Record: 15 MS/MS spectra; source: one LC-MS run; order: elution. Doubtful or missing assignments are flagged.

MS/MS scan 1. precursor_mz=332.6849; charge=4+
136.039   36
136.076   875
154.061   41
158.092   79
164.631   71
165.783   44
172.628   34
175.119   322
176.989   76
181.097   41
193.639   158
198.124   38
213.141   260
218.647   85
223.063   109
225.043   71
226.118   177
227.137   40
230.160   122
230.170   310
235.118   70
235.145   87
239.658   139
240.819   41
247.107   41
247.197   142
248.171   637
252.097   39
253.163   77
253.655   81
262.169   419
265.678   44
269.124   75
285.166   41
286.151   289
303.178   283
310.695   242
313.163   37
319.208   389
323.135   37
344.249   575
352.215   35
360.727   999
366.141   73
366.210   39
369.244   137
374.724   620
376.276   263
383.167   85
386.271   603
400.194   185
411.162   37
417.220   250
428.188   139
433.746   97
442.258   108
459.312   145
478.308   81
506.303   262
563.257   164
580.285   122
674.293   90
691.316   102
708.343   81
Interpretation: (tmt)-RHPQYNQR
Confidence: 0.99
Modifications: a TMT 6/10/11-plex tag on the N-terminus
Molecular formula: C54[13C]4H91N20[15N]O15
Calculated mass: 1326.7108 Da
Mass error: -0.2 ppm
Measured neutral mass: 1326.710 Da
Order taken from the database: none
Fragment ions: 175.119: y1, 303.178: y2, 417.220: y3, 580.285: y4, 708.343: y5, 386.271: b1, 193.639: b1^2, 262.169: b2^2, 310.695: b3^2, 374.724: b4^2, 158.092: y1-NH3, 285.166: y2-H2O, 286.151: y2-NH3, 400.194: y3-NH3, 563.257: y4-NH3, 691.316: y5-NH3, 506.303: b2-NH3, 253.163: b2-H2O^2, 253.655: b2-NH3^2, 366.210: b4-NH3^2, 198.124: internal PQ-CO, 226.118: internal PQ, 235.118: internal HP, 136.076: Y immonium, 230.170: whole tag

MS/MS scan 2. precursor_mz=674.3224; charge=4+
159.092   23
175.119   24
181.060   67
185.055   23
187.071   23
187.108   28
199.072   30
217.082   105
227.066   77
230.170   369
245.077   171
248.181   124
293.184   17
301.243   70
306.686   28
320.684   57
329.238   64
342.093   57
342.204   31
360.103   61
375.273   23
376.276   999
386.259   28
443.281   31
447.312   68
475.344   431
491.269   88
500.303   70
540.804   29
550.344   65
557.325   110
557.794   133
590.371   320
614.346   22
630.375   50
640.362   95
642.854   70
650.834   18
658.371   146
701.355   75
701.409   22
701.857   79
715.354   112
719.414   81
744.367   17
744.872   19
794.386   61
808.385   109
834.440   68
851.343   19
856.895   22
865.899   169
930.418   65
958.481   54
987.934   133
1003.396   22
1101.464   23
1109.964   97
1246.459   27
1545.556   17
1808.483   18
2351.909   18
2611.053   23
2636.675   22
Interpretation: (tmt)-VGGGGTAGGDRWEGEDEDEDVK(tmt) picked at isotope +1
Confidence: 0.99
Modifications: a TMT 6/10/11-plex tag on the N-terminus and a TMT 6/10/11-plex tag on K22
Molecular formula: C106[13C]8H175N29[15N]2O44
Calculated mass: 2692.2618 Da
Measured neutral mass: 2693.260 Da (M+1 peak)
Order taken from the database: A7-D10, G14-E15
Fragment ions: 376.276: y1, 475.344: y2, 590.371: y3, 719.414: y4, 834.440: y5, 329.238: b1, 386.259: b2, 443.281: b3, 500.303: b4, 557.325: b5, 658.371: b6, 958.481: b10, 557.794: b11^2, 650.834: b12^2, 715.354: b13^2, 808.385: b15^2, 865.899: b16^2, 930.418: b17^2, 987.934: b18^2, 1109.964: b20^2, 701.409: y4-H2O, 640.362: b6-H2O, 856.895: b16-H2O^2, 1101.464: b20-NH3^2, 301.243: a1, 630.375: a6, 187.071: internal EG, 217.082: internal ED-CO, 227.066: internal ED-H2O, 245.077: internal ED, 342.093: internal DED-H2O, 360.103: internal DED, 159.092: W immonium, 230.170: whole tag

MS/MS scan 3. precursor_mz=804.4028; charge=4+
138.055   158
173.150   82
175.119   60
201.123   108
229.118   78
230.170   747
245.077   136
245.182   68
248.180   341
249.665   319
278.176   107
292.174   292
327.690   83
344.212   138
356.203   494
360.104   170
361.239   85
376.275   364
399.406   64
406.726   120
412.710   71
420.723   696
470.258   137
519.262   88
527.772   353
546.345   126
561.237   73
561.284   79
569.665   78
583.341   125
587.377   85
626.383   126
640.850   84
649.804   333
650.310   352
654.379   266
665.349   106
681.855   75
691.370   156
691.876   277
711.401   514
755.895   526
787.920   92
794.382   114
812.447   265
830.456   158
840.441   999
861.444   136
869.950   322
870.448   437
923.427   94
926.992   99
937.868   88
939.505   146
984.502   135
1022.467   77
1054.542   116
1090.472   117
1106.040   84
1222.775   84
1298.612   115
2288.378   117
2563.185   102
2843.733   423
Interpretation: (tmt)-NM(ox)VGAGEVDEDLEVETK(tmt)EEC(cam)EK(tmt) picked at isotope +1
Confidence: 0.90
Modifications: a TMT 6/10/11-plex tag on the N-terminus, oxidation on M2, a TMT 6/10/11-plex tag on K17, carbamidomethylation on C20 and a TMT 6/10/11-plex tag on K22
Molecular formula: C125[13C]12H224N29[15N]3O51S2
Calculated mass: 3212.5673 Da
Measured neutral mass: 3213.582 Da (M+1 peak)
Order taken from the database: M2-V8, D9-L12, E13-V14, C20-E21
Fragment ions: 376.275: y1, 665.349: y3, 923.427: y5, 640.850: y6^2, 691.370: y7^2, 755.895: y8^2, 869.950: y10^2, 1106.040: y14^2, 344.212: b1, 861.444: y10-NH3^2, 583.341: b4-CH4SO, 654.379: b5-CH4SO, 711.401: b6-CH4SO, 840.441: b7-CH4SO, 939.505: b8-CH4SO, 1054.542: b9-CH4SO, 1298.612: b11-CH4SO, 230.170: whole tag, 691.876: y7^2 13C, 870.448: y10^2 13C

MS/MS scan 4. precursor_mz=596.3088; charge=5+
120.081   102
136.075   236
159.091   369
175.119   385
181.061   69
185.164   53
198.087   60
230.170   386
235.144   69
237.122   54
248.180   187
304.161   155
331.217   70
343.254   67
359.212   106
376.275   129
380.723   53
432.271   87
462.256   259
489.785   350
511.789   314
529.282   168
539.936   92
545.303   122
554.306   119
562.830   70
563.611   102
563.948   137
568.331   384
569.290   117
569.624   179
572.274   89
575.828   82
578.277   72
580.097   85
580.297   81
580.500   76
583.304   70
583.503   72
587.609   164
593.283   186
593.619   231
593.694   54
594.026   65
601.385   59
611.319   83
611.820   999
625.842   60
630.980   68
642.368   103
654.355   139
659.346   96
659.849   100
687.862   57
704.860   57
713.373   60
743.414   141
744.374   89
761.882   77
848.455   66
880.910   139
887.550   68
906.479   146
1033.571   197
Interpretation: (tmt)-EFK(tmt)DEDWNM(ox)GDIVYTLTNRR picked at isotope +1
Confidence: 0.90
Modifications: a TMT 6/10/11-plex tag on the N-terminus, a TMT 6/10/11-plex tag on K3 and oxidation on M9
Molecular formula: C125[13C]8H204N32[15N]2O41S
Calculated mass: 2975.4853 Da
Measured neutral mass: 2976.508 Da (M+1 peak)
Order taken from the database: F2-K3, T15-N18
Fragment ions: 175.119: y1, 331.217: y2, 380.723: y6^2, 462.256: y7^2, 511.789: y8^2, 568.331: y9^2, 625.842: y10^2, 654.355: y11^2, 359.212: b1, 432.271: b3^2, 489.785: b4^2, 554.306: b5^2, 611.820: b6^2, 704.860: b7^2, 761.882: b8^2, 529.282: y4-NH3, 642.368: y5-NH3, 743.414: y6-NH3, 906.479: y7-NH3, 545.303: b5-H2O^2, 583.304: parent-CH4SO^5, 120.081: F immonium, 136.075: Y immonium, 159.091: W immonium, 230.170: whole tag, 583.503: parent-CH4SO^5 13C

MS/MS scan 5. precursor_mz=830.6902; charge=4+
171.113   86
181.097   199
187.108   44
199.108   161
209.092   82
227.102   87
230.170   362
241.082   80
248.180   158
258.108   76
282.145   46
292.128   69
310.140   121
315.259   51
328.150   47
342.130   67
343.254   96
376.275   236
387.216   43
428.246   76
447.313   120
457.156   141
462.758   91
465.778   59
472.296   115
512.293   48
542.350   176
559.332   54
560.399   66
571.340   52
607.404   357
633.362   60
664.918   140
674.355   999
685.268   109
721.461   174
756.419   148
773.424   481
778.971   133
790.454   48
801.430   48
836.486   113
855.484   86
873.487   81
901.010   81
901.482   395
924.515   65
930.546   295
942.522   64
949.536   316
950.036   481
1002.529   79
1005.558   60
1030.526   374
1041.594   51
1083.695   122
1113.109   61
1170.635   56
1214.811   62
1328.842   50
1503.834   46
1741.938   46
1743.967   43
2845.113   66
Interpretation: (tmt)-IESDVQEPTEPEDDLDIM(ox)LGNK(tmt)K(tmt) picked at isotope +1
Confidence: 0.80
Competing matches: (tmt)-IESDVQEP(ox)TEPEDDLDIMLGNK(tmt)K(tmt) picked at isotope +1, probability 0.05; (tmt)-IESDVQEPTEP(ox)EDDLDIMLGNK(tmt)K(tmt) picked at isotope +1, probability 0.05
The doubt is over which residue is modified.
Measured neutral mass: 3318.732 Da (M+1 peak)
Fragment ions (best match): 376.275: y1, 343.254: b1, 472.296: b2, 559.332: b3, 674.355: b4, 773.424: b5, 901.482: b6, 1030.526: b7, 315.259: a1, 873.487: a6, 1002.529: a7, 310.140: internal EPT-H2O, 328.150: internal EPT, 342.130: internal PED, 457.156: internal PEDD, 685.268: internal PEDDLD, 230.170: whole tag

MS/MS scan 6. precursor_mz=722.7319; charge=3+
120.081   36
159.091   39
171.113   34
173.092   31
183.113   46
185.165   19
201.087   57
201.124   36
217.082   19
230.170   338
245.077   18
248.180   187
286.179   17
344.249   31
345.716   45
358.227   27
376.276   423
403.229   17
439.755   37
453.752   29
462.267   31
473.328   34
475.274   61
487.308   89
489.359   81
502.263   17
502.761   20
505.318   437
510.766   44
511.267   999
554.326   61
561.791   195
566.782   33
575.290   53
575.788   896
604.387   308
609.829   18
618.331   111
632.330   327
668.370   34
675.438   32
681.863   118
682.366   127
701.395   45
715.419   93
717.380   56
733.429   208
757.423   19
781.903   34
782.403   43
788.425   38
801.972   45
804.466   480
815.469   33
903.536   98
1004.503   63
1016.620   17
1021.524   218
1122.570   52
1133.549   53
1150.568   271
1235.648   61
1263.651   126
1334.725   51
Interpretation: (tmt)-RGQFSTDELVAEVEK(tmt)
Confidence: 0.99
Modifications: a TMT 6/10/11-plex tag on the N-terminus and a TMT 6/10/11-plex tag on K15
Molecular formula: C89[13C]8H158N22[15N]2O31
Calculated mass: 2165.1734 Da
Mass error: +0.2 ppm
Measured neutral mass: 2165.174 Da
Order taken from the database: R1-Q3, F4-S5
Fragment ions: 376.276: y1, 505.318: y2, 604.387: y3, 733.429: y4, 804.466: y5, 903.536: y6, 1016.620: y7, 286.179: b3^2, 403.229: b5^2, 453.752: b6^2, 1021.524: b7, 511.267: b7^2, 1150.568: b8, 575.788: b8^2, 1263.651: b9, 632.330: b9^2, 681.863: b10^2, 717.380: b11^2, 781.903: b12^2, 487.308: y2-H2O, 715.419: y4-H2O, 554.326: b3-NH3, 701.395: b4-NH3, 788.425: b5-NH3, 1004.503: b7-NH3, 502.263: b7-H2O^2, 1133.549: b8-NH3, 566.782: b8-H2O^2, 1122.570: a8, 171.113: internal VA, 173.092: internal AE-CO, 201.087: internal AE, 217.082: internal TD, 245.077: internal DE, 120.081: F immonium, 230.170: whole tag, 502.761: b7-H2O^2 13C, 682.366: b10^2 13C, 782.403: b12^2 13C

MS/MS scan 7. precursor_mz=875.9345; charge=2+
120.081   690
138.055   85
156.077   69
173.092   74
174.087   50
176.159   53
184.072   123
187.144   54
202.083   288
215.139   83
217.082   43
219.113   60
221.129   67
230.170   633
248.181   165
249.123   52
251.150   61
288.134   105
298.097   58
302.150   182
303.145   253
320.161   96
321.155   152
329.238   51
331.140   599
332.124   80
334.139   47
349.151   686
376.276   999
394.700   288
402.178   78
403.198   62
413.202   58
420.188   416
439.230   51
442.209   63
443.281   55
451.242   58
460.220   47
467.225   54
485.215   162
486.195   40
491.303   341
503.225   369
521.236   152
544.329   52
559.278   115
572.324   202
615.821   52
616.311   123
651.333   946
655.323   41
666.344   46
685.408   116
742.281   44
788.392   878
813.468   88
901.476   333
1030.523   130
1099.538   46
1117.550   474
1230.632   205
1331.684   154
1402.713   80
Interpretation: GTFSQLSELHC(cam)DK(tmt)
Confidence: 0.99
Modifications: carbamidomethylation on C11 and a TMT 6/10/11-plex tag on K13
Molecular formula: C72[13C]4H120N19[15N]O25S
Calculated mass: 1749.8559 Da
Mass error: -0.8 ppm
Measured neutral mass: 1749.854 Da
Order taken from the database: G1-Q5
Fragment ions: 376.276: y1, 491.303: y2, 651.333: y3, 788.392: y4, 901.476: y5, 1030.523: y6, 1117.550: y7, 559.278: y7^2, 1230.632: y8, 615.821: y8^2, 521.236: b5, 1099.538: y7-H2O, 288.134: b3-H2O, 503.225: b5-H2O, 616.311: b6-H2O, 217.082: internal SE, 221.129: internal TF-CO, 249.123: internal TF, 251.150: internal LH, 298.097: internal HC(cam), 467.225: internal SELH, 120.081: F immonium, 230.170: whole tag

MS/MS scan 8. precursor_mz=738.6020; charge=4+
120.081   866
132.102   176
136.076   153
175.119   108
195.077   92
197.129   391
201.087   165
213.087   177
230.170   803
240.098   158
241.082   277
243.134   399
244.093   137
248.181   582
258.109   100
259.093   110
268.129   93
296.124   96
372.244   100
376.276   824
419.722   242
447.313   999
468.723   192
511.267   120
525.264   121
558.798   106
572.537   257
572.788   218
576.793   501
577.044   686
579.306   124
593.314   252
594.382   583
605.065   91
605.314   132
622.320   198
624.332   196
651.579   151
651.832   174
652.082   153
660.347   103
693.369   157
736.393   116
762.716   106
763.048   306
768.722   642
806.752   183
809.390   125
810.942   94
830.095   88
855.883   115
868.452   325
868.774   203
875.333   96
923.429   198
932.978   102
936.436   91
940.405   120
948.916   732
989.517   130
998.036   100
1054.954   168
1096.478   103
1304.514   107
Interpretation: (tmt)-FTDSENVC(cam)QERDADPDTFFAK(tmt) picked at isotope +1
Confidence: 0.90
Modifications: a TMT 6/10/11-plex tag on the N-terminus, carbamidomethylation on C8 and a TMT 6/10/11-plex tag on K21
Molecular formula: C122[13C]8H194N30[15N]2O44S
Calculated mass: 2949.3856 Da
Measured neutral mass: 2950.379 Da (M+1 peak)
Order taken from the database: F1-D3, S4-E5, V7-D12, A13-D14, P15-D16, T17-F18
Fragment ions: 376.276: y1, 447.313: y2, 594.382: y3, 593.314: b3, 809.390: b5, 923.429: b6, 855.883: b12^2, 948.916: b14^2, 1054.954: b16^2, 576.793: y8-NH3^2, 940.405: b14-NH3^2, 1096.478: b17-H2O^2, 120.081: F immonium, 230.170: whole tag

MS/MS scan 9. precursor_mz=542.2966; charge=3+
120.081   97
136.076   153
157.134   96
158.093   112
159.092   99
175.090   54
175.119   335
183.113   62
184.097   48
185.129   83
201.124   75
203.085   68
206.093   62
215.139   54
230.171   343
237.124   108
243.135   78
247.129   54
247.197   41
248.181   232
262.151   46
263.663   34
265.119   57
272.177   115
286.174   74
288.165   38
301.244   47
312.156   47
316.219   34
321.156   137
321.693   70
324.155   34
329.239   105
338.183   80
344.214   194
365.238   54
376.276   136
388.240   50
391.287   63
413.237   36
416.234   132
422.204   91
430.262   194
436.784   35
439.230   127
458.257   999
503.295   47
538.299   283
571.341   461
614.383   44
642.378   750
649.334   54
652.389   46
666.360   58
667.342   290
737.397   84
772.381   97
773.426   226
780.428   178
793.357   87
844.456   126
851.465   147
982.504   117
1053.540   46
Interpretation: (tmt)-NNIAMALEVTYR picked at isotope +1
Confidence: 0.99
Modifications: a TMT 6/10/11-plex tag on the N-terminus
Molecular formula: C68[13C]4H119N18[15N]O21S
Calculated mass: 1622.8653 Da
Measured neutral mass: 1623.868 Da (M+1 peak)
Order taken from the database: none
Fragment ions: 175.119: y1, 338.183: y2, 439.230: y3, 538.299: y4, 667.342: y5, 780.428: y6, 851.465: y7, 982.504: y8, 1053.540: y9, 344.214: b1, 458.257: b2, 571.341: b3, 642.378: b4, 773.426: b5, 844.456: b6, 158.093: y1-NH3, 321.156: y2-NH3, 422.204: y3-NH3, 649.334: y5-H2O, 316.219: a1, 430.262: a2, 614.383: a4, 157.134: internal IA-CO, 175.090: internal AM-CO, 183.113: internal VT-H2O, 185.129: internal IA, 201.124: internal VT, 203.085: internal AM, 215.139: internal LE-CO, 237.124: internal TY-CO, 243.135: internal LE, 265.119: internal TY, 136.076: Y immonium, 230.171: whole tag

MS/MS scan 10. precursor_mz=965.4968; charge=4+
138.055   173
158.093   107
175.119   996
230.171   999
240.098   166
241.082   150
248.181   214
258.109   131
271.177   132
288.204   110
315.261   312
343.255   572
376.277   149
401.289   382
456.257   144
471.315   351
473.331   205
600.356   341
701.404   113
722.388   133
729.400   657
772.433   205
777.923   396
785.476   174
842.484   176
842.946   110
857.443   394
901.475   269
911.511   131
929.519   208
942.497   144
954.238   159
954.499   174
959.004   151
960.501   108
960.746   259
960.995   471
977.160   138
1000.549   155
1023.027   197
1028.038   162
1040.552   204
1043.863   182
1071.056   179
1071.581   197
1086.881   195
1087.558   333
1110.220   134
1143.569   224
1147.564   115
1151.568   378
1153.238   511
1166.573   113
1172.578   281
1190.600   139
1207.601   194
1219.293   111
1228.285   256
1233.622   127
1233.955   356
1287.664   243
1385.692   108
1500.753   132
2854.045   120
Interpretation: (tmt)-LQEELSAATDRIC(cam)SLQEEQQQLREQNELIR picked at isotope +2
Confidence: 0.98
Modifications: a TMT 6/10/11-plex tag on the N-terminus and carbamidomethylation on C13
Molecular formula: C157[13C]4H271N48[15N]O58S
Calculated mass: 3855.9588 Da
Measured neutral mass: 3857.958 Da (M+2 peak)
Order taken from the database: T9-D10, I12-C13, S14-L15, Q19-R23, Q25-E27
Fragment ions: 175.119: y1, 288.204: y2, 401.289: y3, 772.433: y6, 901.475: y7, 777.923: y12^2, 1071.056: y17^2, 1207.601: y19^2, 857.443: y20^3, 343.255: b1, 471.315: b2, 600.356: b3, 729.400: b4, 842.484: b5, 929.519: b6, 1000.549: b7, 1071.581: b8, 1287.664: b10, 722.388: b11^2, 959.004: b15^2, 1023.027: b16^2, 1087.558: b17^2, 1190.600: b28^3, 1228.285: b29^3, 158.093: y1-NH3, 271.177: y2-NH3, 1040.552: y8-NH3, 911.511: b6-H2O, 1143.569: b18-NH3^2, 315.261: a1, 701.404: a4, 960.501: parent-H2O^4, 960.746: parent-NH3^4, 240.098: internal QE-H2O, 258.109: internal QE, 230.171: whole tag, 960.995: parent-NH3^4 13C

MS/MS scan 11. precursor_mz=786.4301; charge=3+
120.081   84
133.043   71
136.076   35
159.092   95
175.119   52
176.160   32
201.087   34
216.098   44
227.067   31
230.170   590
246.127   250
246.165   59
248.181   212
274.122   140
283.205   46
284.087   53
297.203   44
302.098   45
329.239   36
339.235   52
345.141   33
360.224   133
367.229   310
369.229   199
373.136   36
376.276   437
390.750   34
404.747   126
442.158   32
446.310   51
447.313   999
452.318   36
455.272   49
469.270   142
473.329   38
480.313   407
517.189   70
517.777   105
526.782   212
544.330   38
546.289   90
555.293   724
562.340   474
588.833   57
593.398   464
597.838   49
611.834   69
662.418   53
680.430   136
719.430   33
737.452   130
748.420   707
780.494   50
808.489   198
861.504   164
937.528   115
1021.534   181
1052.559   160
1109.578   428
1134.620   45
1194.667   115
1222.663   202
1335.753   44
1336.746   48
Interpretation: (tmt)-HLISGAEDGLIC(cam)IWDAK(tmt) picked at isotope +1
Confidence: 0.99
Modifications: a TMT 6/10/11-plex tag on the N-terminus, carbamidomethylation on C12 and a TMT 6/10/11-plex tag on K17
Molecular formula: C100[13C]8H172N24[15N]2O30S
Calculated mass: 2355.2662 Da
Measured neutral mass: 2356.268 Da (M+1 peak)
Order taken from the database: none
Fragment ions: 376.276: y1, 447.313: y2, 562.340: y3, 748.420: y4, 861.504: y5, 1021.534: y6, 1134.620: y7, 367.229: b1, 480.313: b2, 593.398: b3, 297.203: b3^2, 680.430: b4, 737.452: b5, 369.229: b5^2, 808.489: b6, 404.747: b6^2, 937.528: b7, 469.270: b7^2, 1052.559: b8, 526.782: b8^2, 1109.578: b9, 555.293: b9^2, 1222.663: b10, 611.834: b10^2, 1335.753: b11, 544.330: y3-H2O, 662.418: b4-H2O, 360.224: b5-H2O^2, 517.777: b8-H2O^2, 546.289: b9-H2O^2, 339.235: a1, 452.318: a2, 780.494: a6, 1194.667: a10, 201.087: internal AE, 216.098: internal SGA, 246.127: internal IC(cam)-CO, 274.122: internal IC(cam), 284.087: internal EDG-H2O, 302.098: internal EDG, 345.141: internal SGAE, 373.136: internal GAED, 133.043: C(cam) immonium, 159.092: W immonium, 230.170: whole tag, 1336.746: b11 13C

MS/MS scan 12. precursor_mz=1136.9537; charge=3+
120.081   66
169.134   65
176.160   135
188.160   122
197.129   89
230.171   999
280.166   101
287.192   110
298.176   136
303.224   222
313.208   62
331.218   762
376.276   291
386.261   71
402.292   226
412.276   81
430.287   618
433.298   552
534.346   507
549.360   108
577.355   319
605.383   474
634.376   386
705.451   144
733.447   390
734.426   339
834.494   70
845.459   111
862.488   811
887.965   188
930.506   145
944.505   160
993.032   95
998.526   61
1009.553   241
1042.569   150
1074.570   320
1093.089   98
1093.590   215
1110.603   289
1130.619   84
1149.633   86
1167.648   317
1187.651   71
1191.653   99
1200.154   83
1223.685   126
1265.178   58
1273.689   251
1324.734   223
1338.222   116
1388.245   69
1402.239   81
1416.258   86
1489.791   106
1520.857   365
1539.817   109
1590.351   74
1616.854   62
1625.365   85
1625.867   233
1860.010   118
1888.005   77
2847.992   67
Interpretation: (tmt)-TVFGVEPDLTREGGSIPVTLTFQEATGK(tmt) picked at isotope +1
Confidence: 0.99
Modifications: a TMT 6/10/11-plex tag on the N-terminus and a TMT 6/10/11-plex tag on K28
Molecular formula: C147[13C]8H249N35[15N]2O48
Calculated mass: 3406.8390 Da
Measured neutral mass: 3407.839 Da (M+1 peak)
Order taken from the database: P7-D8, T10-S15
Fragment ions: 376.276: y1, 433.298: y2, 534.346: y3, 605.383: y4, 734.426: y5, 1009.553: y7, 1110.603: y8, 1223.685: y9, 1324.734: y10, 1520.857: y12, 1167.648: y20^2, 1338.222: y23^2, 1416.258: y25^2, 1489.791: y26^2, 331.218: b1, 430.287: b2, 577.355: b3, 634.376: b4, 733.447: b5, 862.488: b6, 1074.570: b8, 1187.651: b9, 887.965: b15^2, 1888.005: b16, 944.505: b16^2, 993.032: b17^2, 1042.569: b18^2, 1093.089: b19^2, 1149.633: b20^2, 1200.154: b21^2, 1273.689: b22^2, 1402.239: b24^2, 845.459: y6-NH3, 412.276: b2-H2O, 1191.653: b21-NH3^2, 1265.178: b22-NH3^2, 303.224: a1, 402.292: a2, 549.360: a3, 705.451: a5, 834.494: a6, 1860.010: a16, 1130.619: parent-H2O^3, 169.134: internal PV-CO, 197.129: internal PV, 280.166: internal SIP-H2O, 298.176: internal SIP, 120.081: F immonium, 230.171: whole tag, 1093.590: b19^2 13C

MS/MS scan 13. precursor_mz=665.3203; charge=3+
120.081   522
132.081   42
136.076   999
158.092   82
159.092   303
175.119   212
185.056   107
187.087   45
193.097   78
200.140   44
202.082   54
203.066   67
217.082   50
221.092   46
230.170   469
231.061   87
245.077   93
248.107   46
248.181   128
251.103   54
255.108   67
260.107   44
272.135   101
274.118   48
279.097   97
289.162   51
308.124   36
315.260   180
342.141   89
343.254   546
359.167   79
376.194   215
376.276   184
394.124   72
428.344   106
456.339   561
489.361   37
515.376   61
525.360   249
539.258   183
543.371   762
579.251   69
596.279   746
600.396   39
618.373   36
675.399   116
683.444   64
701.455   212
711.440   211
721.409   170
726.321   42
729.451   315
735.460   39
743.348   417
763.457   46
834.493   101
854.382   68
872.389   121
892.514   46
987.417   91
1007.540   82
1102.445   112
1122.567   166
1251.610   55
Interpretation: (tmt)-LISWYDN(deam)EFGYSNR
Confidence: 0.99
Modifications: a TMT 6/10/11-plex tag on the N-terminus and deamidation on N7
Molecular formula: C89[13C]4H129N20[15N]O28
Calculated mass: 1992.9420 Da
Mass error: -1.5 ppm
Measured neutral mass: 1992.939 Da
Order taken from the database: none
Fragment ions: 175.119: y1, 289.162: y2, 376.194: y3, 539.258: y4, 596.279: y5, 743.348: y6, 872.389: y7, 987.417: y8, 1102.445: y9, 343.254: b1, 456.339: b2, 543.371: b3, 729.451: b4, 892.514: b5, 1007.540: b6, 1122.567: b7, 1251.610: b8, 158.092: y1-NH3, 272.135: y2-NH3, 359.167: y3-NH3, 579.251: y5-NH3, 726.321: y6-NH3, 854.382: y7-H2O, 525.360: b3-H2O, 711.440: b4-H2O, 315.260: a1, 428.344: a2, 515.376: a3, 701.455: a4, 193.097: internal GY-CO, 202.082: internal SN, 203.066: internal DN(deam)-CO, 217.082: internal N(deam)E-CO, 221.092: internal GY, 231.061: internal DN(deam), 245.077: internal N(deam)E, 251.103: internal YS, 274.118: internal SW, 279.097: internal YD, 308.124: internal GYS, 394.124: internal YDN(deam), 120.081: F immonium, 136.076: Y immonium, 159.092: W immonium, 230.170: whole tag

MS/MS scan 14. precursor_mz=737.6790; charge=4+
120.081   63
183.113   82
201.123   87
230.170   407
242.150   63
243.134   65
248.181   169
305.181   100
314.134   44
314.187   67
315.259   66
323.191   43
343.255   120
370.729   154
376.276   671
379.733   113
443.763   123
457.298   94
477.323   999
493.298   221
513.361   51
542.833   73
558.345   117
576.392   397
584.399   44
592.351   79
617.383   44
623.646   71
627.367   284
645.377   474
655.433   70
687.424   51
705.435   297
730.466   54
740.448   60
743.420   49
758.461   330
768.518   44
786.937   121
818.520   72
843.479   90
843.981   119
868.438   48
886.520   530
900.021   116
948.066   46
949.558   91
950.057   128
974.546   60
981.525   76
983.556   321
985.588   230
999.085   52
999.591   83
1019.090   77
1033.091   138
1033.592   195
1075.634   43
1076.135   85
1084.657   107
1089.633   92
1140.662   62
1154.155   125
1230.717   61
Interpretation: (tmt)-LNTSIQVVLLSATM(ox)PTDVLEVTK(tmt) picked at isotope +1
Confidence: 0.95
Modifications: a TMT 6/10/11-plex tag on the N-terminus, oxidation on M14 and a TMT 6/10/11-plex tag on K23
Molecular formula: C125[13C]8H230N28[15N]2O41S
Calculated mass: 2945.6765 Da
Measured neutral mass: 2946.687 Da (M+1 peak)
Order taken from the database: L9-M14, P15-V18
Fragment ions: 376.276: y1, 477.323: y2, 576.392: y3, 705.435: y4, 818.520: y5, 1230.717: y9, 343.255: b1, 457.298: b2, 558.345: b3, 645.377: b4, 758.461: b5, 886.520: b6, 985.588: b7, 1084.657: b8, 687.424: y4-H2O, 627.367: b4-H2O, 740.448: b5-H2O, 315.259: a1, 617.383: a4, 730.466: a5, 183.113: internal SI-H2O, 201.123: internal SI, 242.150: internal IQ, 243.134: internal LE, 314.134: internal PTD, 230.170: whole tag

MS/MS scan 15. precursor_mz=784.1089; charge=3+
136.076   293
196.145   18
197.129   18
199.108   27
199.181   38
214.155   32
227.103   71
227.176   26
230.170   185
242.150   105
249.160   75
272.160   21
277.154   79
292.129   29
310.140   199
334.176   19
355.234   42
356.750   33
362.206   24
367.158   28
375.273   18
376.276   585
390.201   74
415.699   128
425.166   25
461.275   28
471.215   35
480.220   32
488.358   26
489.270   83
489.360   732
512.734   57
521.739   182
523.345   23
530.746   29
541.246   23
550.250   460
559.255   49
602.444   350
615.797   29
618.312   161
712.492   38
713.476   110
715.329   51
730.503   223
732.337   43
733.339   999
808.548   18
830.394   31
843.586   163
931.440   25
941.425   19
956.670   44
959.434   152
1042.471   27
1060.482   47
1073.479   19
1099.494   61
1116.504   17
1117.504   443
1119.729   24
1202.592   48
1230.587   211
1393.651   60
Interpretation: (tmt)-C(cam)VEDPETGLYLLQIIK(tmt) picked at isotope +1
Confidence: 0.99
Modifications: a TMT 6/10/11-plex tag on the N-terminus, carbamidomethylation on C1 and a TMT 6/10/11-plex tag on K16
Molecular formula: C101[13C]8H179N21[15N]2O31S
Calculated mass: 2348.3067 Da
Measured neutral mass: 2349.305 Da (M+1 peak)
Order taken from the database: none
Fragment ions: 376.276: y1, 489.360: y2, 602.444: y3, 730.503: y4, 843.586: y5, 956.670: y6, 1119.729: y7, 390.201: b1, 489.270: b2, 618.312: b3, 733.339: b4, 830.394: b5, 959.434: b6, 1060.482: b7, 1117.504: b8, 1230.587: b9, 1393.651: b10, 712.492: y4-H2O, 713.476: y4-NH3, 715.329: b4-H2O, 941.425: b6-H2O, 1042.471: b7-H2O, 1099.494: b8-H2O, 362.206: a1, 461.275: a2, 931.440: a6, 1202.592: a9, 199.108: internal PE-CO, 199.181: internal LL-CO, 214.155: internal LQ-CO, 227.103: internal PE, 227.176: internal LL, 242.150: internal LQ, 249.160: internal LY-CO, 272.160: internal TGL, 277.154: internal LY, 334.176: internal GLY, 355.234: internal LLQ, 136.076: Y immonium, 230.170: whole tag

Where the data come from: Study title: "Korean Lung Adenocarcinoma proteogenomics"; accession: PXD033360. Sampled organism(s): Homo sapiens. Proteogenomic study of lung adenocarcinoma in never-smokers lacking EGFR and ALK alterations, integrating genome, transcriptome and TMT-based proteome and phosphoproteome of tumors and adjacent normal tissue. Tumors were classified into proliferation, immune, angiogenesis and metabolism subgroups with distinct outcomes. Each run is one high-pH fraction of a TMT 10-plex set mixing several patients' samples. The sample: material: lung tissue; clinical group: never-smoker lung adenocarcinoma without EGFR or ALK alteration; extract: tryptic peptides, high-pH reversed-phase fraction, global proteome; fraction: 2. Protein cleavage by trypsin. The fragmentation method was HCD, and the measurements were made on Q Exactive.